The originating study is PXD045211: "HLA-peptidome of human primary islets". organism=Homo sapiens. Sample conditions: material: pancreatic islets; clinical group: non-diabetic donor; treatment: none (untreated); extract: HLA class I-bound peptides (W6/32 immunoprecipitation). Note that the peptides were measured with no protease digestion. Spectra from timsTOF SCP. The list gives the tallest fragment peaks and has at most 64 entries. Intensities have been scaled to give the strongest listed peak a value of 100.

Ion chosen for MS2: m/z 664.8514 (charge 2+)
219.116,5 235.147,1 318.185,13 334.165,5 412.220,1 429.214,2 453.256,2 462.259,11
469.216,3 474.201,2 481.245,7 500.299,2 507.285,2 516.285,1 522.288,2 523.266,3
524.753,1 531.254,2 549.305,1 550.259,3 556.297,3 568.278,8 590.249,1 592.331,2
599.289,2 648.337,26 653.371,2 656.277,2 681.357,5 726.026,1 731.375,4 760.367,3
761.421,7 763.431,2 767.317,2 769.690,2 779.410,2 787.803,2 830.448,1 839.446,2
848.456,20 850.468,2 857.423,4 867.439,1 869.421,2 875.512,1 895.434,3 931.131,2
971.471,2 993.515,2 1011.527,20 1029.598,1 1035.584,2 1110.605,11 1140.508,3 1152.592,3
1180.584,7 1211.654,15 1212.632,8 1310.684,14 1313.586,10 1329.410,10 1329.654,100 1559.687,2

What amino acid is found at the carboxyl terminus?
V (valine).

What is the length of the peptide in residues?
The peptide has 11 residues.

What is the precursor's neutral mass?
Take the m/z, subtract 1.00728, multiply what remains by 2, and you get 1327.688 Da.

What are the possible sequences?
  FAVYSLWKTDV (very high, 99%)

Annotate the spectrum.
334.165 y3; 462.259 y4; 648.337 y5; 761.421 y6; 848.456 y7; 1011.527 y8; 1110.605 y9; 219.116 b2; 318.185 b3; 481.245 b4; 568.278 b5; 681.357 b6; 867.439 b7; 1211.654 b10; 830.448 y7-H2O; 993.515 y8-H2O; 550.259 b5-H2O; 453.256 a4; 653.371 a6; 839.446 a7; 531.254 internal-WKTD

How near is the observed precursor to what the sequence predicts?
The calculated m/z comes out at 664.8479, for an error of +5.3 ppm.

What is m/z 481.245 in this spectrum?
What appears at m/z 481.245 is b4, namely the first 4 residues (FAVY), charge 1+.